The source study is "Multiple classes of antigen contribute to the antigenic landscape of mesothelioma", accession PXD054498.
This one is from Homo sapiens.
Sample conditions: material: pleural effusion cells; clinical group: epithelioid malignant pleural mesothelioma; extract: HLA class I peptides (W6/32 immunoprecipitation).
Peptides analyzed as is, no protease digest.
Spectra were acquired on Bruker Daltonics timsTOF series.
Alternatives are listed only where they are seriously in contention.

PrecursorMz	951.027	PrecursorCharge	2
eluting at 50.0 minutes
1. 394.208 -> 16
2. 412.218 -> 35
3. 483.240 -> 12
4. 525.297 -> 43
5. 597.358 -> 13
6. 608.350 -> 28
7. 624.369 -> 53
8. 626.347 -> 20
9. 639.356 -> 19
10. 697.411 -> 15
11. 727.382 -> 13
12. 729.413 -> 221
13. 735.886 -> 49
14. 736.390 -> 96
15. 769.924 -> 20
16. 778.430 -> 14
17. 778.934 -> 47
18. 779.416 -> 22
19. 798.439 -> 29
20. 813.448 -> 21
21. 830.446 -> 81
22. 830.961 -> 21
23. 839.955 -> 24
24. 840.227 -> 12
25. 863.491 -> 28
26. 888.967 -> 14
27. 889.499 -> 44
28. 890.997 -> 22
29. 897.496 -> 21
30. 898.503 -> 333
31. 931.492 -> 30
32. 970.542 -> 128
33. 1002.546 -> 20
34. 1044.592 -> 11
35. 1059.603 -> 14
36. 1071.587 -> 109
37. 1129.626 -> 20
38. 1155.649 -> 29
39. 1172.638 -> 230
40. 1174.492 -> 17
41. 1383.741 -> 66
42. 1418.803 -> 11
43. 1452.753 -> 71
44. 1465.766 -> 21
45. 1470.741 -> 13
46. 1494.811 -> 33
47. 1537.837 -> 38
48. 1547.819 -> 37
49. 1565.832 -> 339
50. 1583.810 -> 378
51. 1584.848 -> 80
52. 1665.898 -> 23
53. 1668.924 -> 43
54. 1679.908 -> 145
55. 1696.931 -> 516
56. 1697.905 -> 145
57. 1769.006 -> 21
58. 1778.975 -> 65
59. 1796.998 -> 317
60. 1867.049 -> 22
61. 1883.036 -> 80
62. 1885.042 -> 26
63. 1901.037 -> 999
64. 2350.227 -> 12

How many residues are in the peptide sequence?
It has 18 residues.

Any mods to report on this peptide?
No reportable modification.

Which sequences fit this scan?
APSNLRFLATTPNSLLVS, 0.99

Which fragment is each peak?
412.218,internal PSNL
525.297,internal PNSLL
624.369,internal PNSLLV
626.347,b12-18^2
639.356,b6
727.382,b14-17^2
729.413,y7
735.886,b14^2
813.448,y8-17
830.446,y8
839.955,b16-18^2
889.499,b17-18^2
898.503,b17^2
931.492,y9
970.542,b9
1002.546,y10
1071.587,b10
1172.638,b11
1383.741,b13
1418.803,y13
1452.753,b14-18
1470.741,b14
1565.832,b15-18
1668.924,a16
1679.908,b16-17
1696.931,b16
1778.975,b17-17
1901.037,prec

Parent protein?
Fibronectin (FN1, P02751), residues 1996 to 2013.

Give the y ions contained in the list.
y7, y8, y9, y10 and y13.